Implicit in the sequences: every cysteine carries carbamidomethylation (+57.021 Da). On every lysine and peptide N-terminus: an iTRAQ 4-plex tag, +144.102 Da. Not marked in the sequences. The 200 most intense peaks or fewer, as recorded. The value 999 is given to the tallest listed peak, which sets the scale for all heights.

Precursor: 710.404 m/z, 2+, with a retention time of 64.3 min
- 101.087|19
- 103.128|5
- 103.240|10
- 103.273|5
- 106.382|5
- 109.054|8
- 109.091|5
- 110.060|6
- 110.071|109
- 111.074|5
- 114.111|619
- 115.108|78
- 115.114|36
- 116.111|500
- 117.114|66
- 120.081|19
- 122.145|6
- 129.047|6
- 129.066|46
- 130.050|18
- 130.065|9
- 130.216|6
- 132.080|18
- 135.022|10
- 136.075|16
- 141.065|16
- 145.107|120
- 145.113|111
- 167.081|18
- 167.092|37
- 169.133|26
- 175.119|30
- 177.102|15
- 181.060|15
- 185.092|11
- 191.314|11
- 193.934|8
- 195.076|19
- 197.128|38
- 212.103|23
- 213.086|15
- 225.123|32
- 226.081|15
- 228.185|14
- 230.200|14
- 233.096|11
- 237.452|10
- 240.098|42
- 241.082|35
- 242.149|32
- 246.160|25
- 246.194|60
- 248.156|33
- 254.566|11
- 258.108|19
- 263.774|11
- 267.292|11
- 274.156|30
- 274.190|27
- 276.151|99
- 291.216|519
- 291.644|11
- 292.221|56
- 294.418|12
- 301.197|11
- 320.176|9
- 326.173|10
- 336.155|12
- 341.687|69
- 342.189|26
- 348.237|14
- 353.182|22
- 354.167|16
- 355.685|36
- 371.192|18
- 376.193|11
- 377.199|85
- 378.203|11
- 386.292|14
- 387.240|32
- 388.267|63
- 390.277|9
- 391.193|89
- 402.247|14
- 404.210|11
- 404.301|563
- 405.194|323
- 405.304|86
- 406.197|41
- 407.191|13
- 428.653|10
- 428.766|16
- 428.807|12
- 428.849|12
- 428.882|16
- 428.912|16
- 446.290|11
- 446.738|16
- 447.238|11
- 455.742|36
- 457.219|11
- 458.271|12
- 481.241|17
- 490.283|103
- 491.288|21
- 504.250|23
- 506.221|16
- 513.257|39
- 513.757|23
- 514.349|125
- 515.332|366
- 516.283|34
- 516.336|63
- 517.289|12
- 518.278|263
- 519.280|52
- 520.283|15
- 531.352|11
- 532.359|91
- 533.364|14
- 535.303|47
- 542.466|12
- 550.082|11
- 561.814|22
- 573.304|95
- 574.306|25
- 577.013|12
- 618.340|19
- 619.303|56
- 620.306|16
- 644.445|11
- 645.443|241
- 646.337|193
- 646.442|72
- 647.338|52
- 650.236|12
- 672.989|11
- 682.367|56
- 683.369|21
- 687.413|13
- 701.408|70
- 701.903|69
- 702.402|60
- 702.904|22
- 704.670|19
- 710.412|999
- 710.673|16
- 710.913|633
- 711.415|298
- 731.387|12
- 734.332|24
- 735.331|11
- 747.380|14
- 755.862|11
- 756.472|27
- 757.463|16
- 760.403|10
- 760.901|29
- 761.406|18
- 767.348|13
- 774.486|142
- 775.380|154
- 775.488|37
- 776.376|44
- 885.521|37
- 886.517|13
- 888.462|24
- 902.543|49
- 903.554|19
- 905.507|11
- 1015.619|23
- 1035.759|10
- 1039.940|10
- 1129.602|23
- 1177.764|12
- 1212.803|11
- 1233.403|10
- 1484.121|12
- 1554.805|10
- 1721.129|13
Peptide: MELQEIQLK - 50%; or MEIQEIQLK - 50%
Neutral mass: 1418.793 Da
Peaks accounted for, assuming the first: 114.111 is reporter, 115.108 is reporter, 115.114 is reporter, 116.111 is reporter, 117.114 is reporter, 240.098 is internal QE-H2O, 242.149 is internal LQ, 248.156 is a1, 258.108 is internal QE, 274.190 is y1-NH3, 276.151 is b1, 291.216 is y1, 292.221 is y1 13C, 353.182 is internal ELQ-H2O, 371.192 is internal ELQ, 377.199 is a2, 378.203 is a2 13C, 386.292 is y2-H2O, 404.301 is y2, 405.194 is b2, 405.304 is y2 13C, 406.197 is b2 13C, 490.283 is a3, 491.288 is a3 13C, 514.349 is y3-H2O, 515.332 is y3-NH3, 516.336 is y3-NH3 13C, 518.278 is b3, 519.280 is b3 13C, 520.283 is b3 13C2, 532.359 is y3, 533.364 is y3 13C, 618.340 is a4, 645.443 is y4, 646.337 is b4, 646.442 is y4 13C, 647.338 is b4 13C, 701.408 is precursor-H2O^2, 701.903 is precursor-H2O^2 13C, 702.402 is precursor-H2O^2 13C2, 702.904 is precursor-H2O^2 13C3, 710.412 is precursor^2, 710.913 is precursor^2 13C, 711.415 is precursor^2 13C2, 747.380 is a5, 756.472 is y5-H2O, 757.463 is y5-NH3, 774.486 is y5, 775.380 is b5, 775.488 is y5 13C, 776.376 is b5 13C, 885.521 is y6-NH3, 886.517 is y6-NH3 13C, 888.462 is b6, 902.543 is y6, 903.554 is y6 13C, 1129.602 is b8

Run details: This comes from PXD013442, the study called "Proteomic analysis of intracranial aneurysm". Organism of origin: Homo sapiens. The sample was digested using trypsin. MS/MS on LTQ Orbitrap, fragmentation by HCD.